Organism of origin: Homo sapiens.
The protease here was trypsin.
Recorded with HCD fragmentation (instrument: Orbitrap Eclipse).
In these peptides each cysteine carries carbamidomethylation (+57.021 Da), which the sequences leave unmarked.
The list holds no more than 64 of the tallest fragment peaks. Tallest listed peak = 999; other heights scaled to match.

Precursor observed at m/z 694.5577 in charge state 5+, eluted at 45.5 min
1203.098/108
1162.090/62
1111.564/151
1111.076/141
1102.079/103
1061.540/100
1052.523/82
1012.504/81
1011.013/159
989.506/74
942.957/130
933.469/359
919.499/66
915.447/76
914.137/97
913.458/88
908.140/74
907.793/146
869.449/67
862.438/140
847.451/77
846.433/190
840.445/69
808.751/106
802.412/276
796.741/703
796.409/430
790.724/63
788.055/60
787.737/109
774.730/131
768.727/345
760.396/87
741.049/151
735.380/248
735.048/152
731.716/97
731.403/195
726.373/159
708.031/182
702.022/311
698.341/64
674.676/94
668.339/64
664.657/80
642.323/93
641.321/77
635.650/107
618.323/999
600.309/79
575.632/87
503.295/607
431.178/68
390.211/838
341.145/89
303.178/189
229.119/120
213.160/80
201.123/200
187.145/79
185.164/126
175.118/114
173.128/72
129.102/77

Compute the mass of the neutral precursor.
Take the m/z, subtract 1.00728, multiply what remains by 5, and you get 3467.752 Da.

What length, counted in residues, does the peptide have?
A total of 32 residues.

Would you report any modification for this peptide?
No, nothing to report.

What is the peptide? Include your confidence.
LVTAKTESVQYDHPNHTVTVTTISDLDLSGAR (0.99)

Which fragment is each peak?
[(175.118, "y1"), (303.178, "y3"), (390.211, "y4"), (503.295, "y5"), (618.323, "y6"), (731.403, "y7"), (846.433, "y8"), (933.469, "y9"), (1052.523, "y29+++"), (213.160, "b2"), (668.339, "b12++"), (641.321, "b17+++"), (1011.013, "b18++"), (1061.540, "b19++"), (708.031, "b19+++"), (1111.076, "b20++"), (741.049, "b20+++"), (774.730, "b21+++"), (913.458, "b25+++"), (989.506, "b27+++"), (600.309, "y6-H2O"), (915.447, "y9-H2O"), (1102.079, "b20-H2O++"), (1203.098, "b22-H2O++"), (185.164, "a2"), (173.128, "internal VT-CO"), (201.123, "internal VT"), (229.119, "internal DL"), (431.178, "internal SDLD")]

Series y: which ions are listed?
y1, y3, y4, y5, y6, y7, y8, y9 and y29.

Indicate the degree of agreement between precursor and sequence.
With a calculated m/z of 694.5579, the error comes to -0.3 ppm.

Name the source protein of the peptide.
Nucleolar protein 12 (NOL12, Q9UGY1), residues 88 to 119.

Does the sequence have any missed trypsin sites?
1 altogether: after K5.